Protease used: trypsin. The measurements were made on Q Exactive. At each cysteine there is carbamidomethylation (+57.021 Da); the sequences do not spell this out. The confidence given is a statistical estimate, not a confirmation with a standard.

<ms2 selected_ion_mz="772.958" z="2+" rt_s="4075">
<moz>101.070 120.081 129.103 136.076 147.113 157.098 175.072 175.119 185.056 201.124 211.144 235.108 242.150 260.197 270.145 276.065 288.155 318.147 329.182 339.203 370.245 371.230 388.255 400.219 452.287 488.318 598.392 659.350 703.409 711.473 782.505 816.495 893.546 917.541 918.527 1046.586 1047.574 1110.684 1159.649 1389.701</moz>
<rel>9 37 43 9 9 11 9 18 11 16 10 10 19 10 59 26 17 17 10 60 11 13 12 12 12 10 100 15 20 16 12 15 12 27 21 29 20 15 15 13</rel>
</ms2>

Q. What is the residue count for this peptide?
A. 14 residues long.

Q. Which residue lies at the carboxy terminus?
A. K, that is, lysine.

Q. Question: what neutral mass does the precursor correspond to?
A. 1543.901 Da, calculated as (m/z − 1.00728) × 2.

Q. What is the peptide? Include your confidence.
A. SSLFSLQALPLQLK 0.99

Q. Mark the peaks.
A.
m/z 147.113: y1
m/z 260.197: y2
m/z 388.255: y3
m/z 598.392: y5
m/z 711.473: y6
m/z 782.505: y7
m/z 1110.684: y10
m/z 175.072: b2
m/z 288.155: b3
m/z 129.103: y1-H2O
m/z 370.245: y3-H2O
m/z 371.230: y3-NH3
m/z 893.546: y8-NH3
m/z 270.145: b3-H2O
m/z 329.182: internal SLQ
m/z 339.203: internal PLQ
m/z 400.219: internal SLQA
m/z 452.287: internal LPLQ
m/z 101.070: imm Q
m/z 120.081: imm F